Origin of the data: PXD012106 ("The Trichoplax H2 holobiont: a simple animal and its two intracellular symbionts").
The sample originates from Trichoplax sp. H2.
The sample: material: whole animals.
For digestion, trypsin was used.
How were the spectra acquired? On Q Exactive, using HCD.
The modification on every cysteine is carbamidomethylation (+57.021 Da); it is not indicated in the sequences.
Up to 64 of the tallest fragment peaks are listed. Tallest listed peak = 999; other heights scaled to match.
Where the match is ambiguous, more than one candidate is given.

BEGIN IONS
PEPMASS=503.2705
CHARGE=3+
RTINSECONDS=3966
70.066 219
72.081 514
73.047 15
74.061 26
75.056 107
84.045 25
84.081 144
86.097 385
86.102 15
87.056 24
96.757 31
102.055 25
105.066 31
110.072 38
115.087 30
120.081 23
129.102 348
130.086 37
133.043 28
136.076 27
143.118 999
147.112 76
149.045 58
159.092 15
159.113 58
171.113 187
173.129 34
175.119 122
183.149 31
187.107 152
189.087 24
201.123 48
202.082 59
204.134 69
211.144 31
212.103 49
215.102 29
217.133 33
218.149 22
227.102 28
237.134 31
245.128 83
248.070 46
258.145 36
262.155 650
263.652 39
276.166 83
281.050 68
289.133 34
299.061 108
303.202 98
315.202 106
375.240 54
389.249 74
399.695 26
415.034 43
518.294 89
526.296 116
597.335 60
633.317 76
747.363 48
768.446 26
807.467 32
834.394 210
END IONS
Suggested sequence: VSCKPEPLAPNPAK - high
Mods: only the fixed ones
Formula: C66H110N18O20S
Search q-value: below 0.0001
Observed mass: 1506.790 Da
Fragment matches:
70.066,Imm-P
72.081,Imm-V
74.061,y1 2+
84.045,Imm-E-H2O
84.081,Imm-K-NH3
86.097,Imm-L/I
87.056,Imm-N
102.055,Imm-E
129.102,y1-H2O
130.086,y1-NH3
133.043,Imm-C(cam)
147.112,y1
159.113,a2
187.107,b2
201.123,y2-NH3
218.149,y2
263.652,y5 2+
315.202,y3
399.695,b7 2+
526.296,y5
597.335,y6
807.467,y8
Further peaks fit a co-eluting peptide: GISNDELTR/2 at m/z 502.75, with b2 171.113, y1 175.119, b3 258.145, y2 276.166, y3 389.249, y4 518.294, y5 633.317, y6 747.363, y7 834.394